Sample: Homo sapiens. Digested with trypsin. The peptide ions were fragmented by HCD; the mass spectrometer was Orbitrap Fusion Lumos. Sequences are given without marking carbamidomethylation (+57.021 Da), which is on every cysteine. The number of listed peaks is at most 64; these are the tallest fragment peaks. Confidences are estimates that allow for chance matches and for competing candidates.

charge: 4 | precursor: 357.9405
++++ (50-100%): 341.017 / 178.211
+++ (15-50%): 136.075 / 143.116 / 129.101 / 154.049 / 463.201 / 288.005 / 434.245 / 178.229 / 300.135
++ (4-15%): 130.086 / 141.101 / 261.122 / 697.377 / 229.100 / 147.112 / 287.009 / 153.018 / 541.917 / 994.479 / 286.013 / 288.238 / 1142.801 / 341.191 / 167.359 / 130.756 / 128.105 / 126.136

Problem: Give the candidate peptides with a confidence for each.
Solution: YPMAVGLNK(+114.04)GHK (confidence 99%)

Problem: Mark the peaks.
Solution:
  129.101 y1-H2O
  130.086 y1-NH3
  136.075 imm. Y
  147.112 y1
  261.122 b2
  300.135 int PMA
  341.191 y3
  434.245 y7²⁺
  463.201 b4
  697.377 y5

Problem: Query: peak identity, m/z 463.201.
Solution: The identity of the m/z 463.201 peak is b4: the first 4 residues (YPMA), charge 1+.